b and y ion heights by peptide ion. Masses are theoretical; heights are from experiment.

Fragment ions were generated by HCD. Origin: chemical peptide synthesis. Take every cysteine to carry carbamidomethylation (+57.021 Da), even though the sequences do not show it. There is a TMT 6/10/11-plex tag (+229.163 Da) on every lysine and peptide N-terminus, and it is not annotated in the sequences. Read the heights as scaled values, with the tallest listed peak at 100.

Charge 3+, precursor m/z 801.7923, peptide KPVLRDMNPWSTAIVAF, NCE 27
  166.086 = 16 <y(1)>
  237.123 = 19 <y(2)>
  294.218 = 3 <b(1)++>
  336.192 = 4 <y(3)>
  584.384 = 4 <b(6)++>
  587.428 = 1 <b(1)>
  706.926 = 9 <b(8)++>
  848.492 = 9 <b(10)++>
  892.008 = 9 <b(11)++>
  942.532 = 12 <b(12)++>
  978.050 = 100 <b(13)++>
  1034.593 = 74 <b(14)++>
  1084.127 = 28 <b(15)++>
  1119.645 = 4 <b(16)++>

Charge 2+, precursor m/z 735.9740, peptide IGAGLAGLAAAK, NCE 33
  343.254 = 100 <b(1)>
  376.276 = 74 <y(1)>
  400.276 = 37 <b(2)>
  447.313 = 54 <y(2)>
  471.313 = 56 <b(3)>
  472.311 = 7 <y(8)++>
  518.350 = 58 <y(3)>
  528.334 = 43 <b(4)>
  589.387 = 68 <y(4)>
  641.418 = 73 <b(5)>
  702.471 = 22 <y(5)>
  712.456 = 76 <b(6)>
  759.493 = 94 <y(6)>
  769.477 = 42 <b(7)>
  830.530 = 76 <y(7)>
  882.561 = 47 <b(8)>
  943.614 = 17 <y(8)>
  953.598 = 43 <b(9)>
  1000.635 = 44 <y(9)>
  1024.635 = 36 <b(10)>
  1071.672 = 16 <y(10)>
  1095.672 = 24 <b(11)>
  1128.694 = 92 <y(11)>

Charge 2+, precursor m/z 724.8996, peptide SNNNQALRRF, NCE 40
  317.202 = 48 <b(1)>
  322.187 = 55 <y(2)>
  431.245 = 24 <b(2)>
  478.288 = 7 <y(3)>
  545.288 = 45 <b(3)>
  564.310 = 55 <b(8)++>
  642.360 = 100 <b(9)++>
  659.331 = 41 <b(4)>
  662.410 = 7 <y(5)>
  787.390 = 52 <b(5)>
  790.468 = 7 <y(6)>
  858.427 = 76 <b(6)>
  904.511 = 10 <y(7)>
  971.511 = 48 <b(7)>
  1018.554 = 7 <y(8)>
  1127.612 = 38 <b(8)>

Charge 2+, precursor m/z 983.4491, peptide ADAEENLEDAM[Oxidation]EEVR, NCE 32
  175.119 = 39 <y(1)>
  274.187 = 54 <y(2)>
  301.207 = 28 <b(1)>
  403.230 = 17 <y(3)>
  416.234 = 100 <b(2)>
  487.271 = 19 <b(3)>
  532.273 = 11 <y(4)>
  616.314 = 41 <b(4)>
  679.308 = 2 <y(5)>
  745.357 = 32 <b(5)>
  750.345 = 45 <y(6)>
  859.399 = 33 <b(6)>
  865.372 = 9 <y(7)>
  972.484 = 26 <b(7)>
  994.415 = 7 <y(8)>
  1101.526 = 32 <b(8)>
  1107.499 = 4 <y(9)>
  1216.553 = 88 <b(9)>
  1221.542 = 7 <y(10)>
  1287.590 = 24 <b(10)>
  1350.584 = 7 <y(11)>
  1434.626 = 3 <b(11)>
  1479.627 = 4 <y(12)>
  1550.664 = 13 <y(13)>
  1563.668 = 4 <b(12)>
  1665.691 = 5 <y(14)>
  1692.711 = 6 <b(13)>
  1791.779 = 4 <b(14)>

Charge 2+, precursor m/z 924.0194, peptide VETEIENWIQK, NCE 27
  329.239 = 72 <b(1)>
  376.276 = 90 <y(1)>
  458.281 = 67 <b(2)>
  504.334 = 100 <y(2)>
  559.329 = 22 <b(3)>
  617.418 = 39 <y(3)>
  688.371 = 37 <b(4)>
  801.456 = 32 <b(5)>
  803.498 = 19 <y(4)>
  917.541 = 27 <y(5)>
  930.498 = 26 <b(6)>
  1044.541 = 14 <b(7)>
  1046.583 = 17 <y(6)>
  1159.667 = 11 <y(7)>
  1230.620 = 9 <b(8)>
  1288.710 = 3 <y(8)>
  1343.704 = 7 <b(9)>
  1389.758 = 4 <y(9)>
  1471.763 = 2 <b(10)>

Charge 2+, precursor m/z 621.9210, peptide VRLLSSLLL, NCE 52
  132.102 = 45 <y(1)>
  245.186 = 29 <y(2)>
  329.239 = 100 <b(1)>
  356.258 = 24 <b(4)++>
  399.774 = 47 <b(5)++>
  485.340 = 66 <b(2)>
  499.832 = 5 <b(7)++>
  598.424 = 16 <b(3)>
  711.508 = 8 <b(4)>
  798.540 = 18 <b(5)>
  885.572 = 29 <b(6)>

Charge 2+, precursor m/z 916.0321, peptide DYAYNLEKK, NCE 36
  345.197 = 100 <b(1)>
  376.276 = 53 <y(1)>
  508.260 = 54 <b(2)>
  545.355 = 21 <y(5)++>
  579.298 = 74 <b(3)>
  662.405 = 17 <y(7)++>
  728.398 = 22 <b(8)++>
  733.534 = 67 <y(2)>
  742.361 = 43 <b(4)>
  743.937 = 95 <y(8)++>
  856.404 = 49 <b(5)>
  862.576 = 34 <y(3)>
  969.488 = 21 <b(6)>
  975.660 = 37 <y(4)>
  1089.703 = 51 <y(5)>
  1098.531 = 30 <b(7)>
  1252.767 = 47 <y(6)>
  1323.804 = 37 <y(7)>
  1486.867 = 26 <y(8)>

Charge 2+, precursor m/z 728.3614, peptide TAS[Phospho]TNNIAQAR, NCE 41
  175.119 = 100 <y(1)>
  246.156 = 10 <y(2)>
  331.218 = 33 <b(1)>
  402.255 = 15 <b(2)>
  445.252 = 9 <y(4)>
  558.336 = 5 <y(5)>
  672.379 = 9 <y(6)>
  786.422 = 7 <y(7)>
  887.469 = 9 <y(8)>
  898.387 = 4 <b(6)>